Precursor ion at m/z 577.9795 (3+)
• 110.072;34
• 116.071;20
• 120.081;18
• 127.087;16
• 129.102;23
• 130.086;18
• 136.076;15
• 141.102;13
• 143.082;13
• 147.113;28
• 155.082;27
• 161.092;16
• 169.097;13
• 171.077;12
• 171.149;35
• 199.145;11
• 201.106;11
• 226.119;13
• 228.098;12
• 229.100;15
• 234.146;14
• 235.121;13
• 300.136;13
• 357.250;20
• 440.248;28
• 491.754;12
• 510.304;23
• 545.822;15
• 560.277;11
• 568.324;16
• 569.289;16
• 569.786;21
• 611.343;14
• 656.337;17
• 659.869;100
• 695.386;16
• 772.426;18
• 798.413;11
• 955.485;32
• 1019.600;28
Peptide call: STGPAPMAPPRAPGPLSK
P(correct): 90%
PTMs: none
Calculated mass: 1730.9138 Da
Mass error: +1.7 ppm
Matched intensity: 45%
Cleavages seen: 8 of 17
Source protein: Transcription intermediary factor 1-beta (TRIM28, Q13263)
Protein positions: 417-434
Protein's organism: Homo sapiens
Precursor neutral mass: 1730.917 Da
Residues the ladder does not order: S1-T2, G3-P4, P9-L16
Annotated peaks:
mz,ion
129.102,y1-H2O+
130.086,y1-NH3+
147.113,y1+
161.092,a2+
171.077,b2-H2O+
226.119,int GPA
228.098,b3-H2O+
234.146,y2+
300.136,int APM
510.304,y10++
545.822,y11++
611.343,y12++
659.869,y13++
695.386,y14++
772.426,y16++
1019.600,y10+

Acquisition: Biological source: Homo sapiens. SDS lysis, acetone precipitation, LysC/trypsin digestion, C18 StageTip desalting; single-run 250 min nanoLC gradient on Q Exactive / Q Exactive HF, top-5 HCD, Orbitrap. Precursor fragmentation: HCD.